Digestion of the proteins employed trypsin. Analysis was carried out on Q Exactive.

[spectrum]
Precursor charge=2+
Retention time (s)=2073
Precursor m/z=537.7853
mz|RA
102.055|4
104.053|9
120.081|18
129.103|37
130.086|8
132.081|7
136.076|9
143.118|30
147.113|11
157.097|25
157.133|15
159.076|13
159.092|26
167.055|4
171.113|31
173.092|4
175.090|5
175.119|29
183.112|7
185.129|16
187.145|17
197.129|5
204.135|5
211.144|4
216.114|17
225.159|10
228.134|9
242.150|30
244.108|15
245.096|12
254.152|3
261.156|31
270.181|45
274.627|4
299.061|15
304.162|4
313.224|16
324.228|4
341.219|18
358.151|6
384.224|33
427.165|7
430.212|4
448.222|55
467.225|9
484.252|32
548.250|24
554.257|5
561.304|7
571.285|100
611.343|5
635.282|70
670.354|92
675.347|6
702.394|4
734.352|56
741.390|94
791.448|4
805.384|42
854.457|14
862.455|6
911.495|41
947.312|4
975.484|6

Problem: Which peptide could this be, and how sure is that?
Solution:
- LGVAYHSAQ(+0.98)K | 0.90

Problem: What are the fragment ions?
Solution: 129.103 is y1-18; 130.086 is y1-17; 136.076 is imm(Y); 143.118 is a2; 147.113 is y1; 171.113 is b2; 228.134 is GVA internal; 270.181 is b3; 313.224 is a4; 341.219 is b4; 554.257 is y5-17; 571.285 is y5; 734.352 is y6; 805.384 is y7

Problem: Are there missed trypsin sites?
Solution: None were missed.

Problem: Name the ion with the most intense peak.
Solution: The peak at m/z 571.285 comes from y5, that is, the last 5 residues (HSAQK), charge 1+.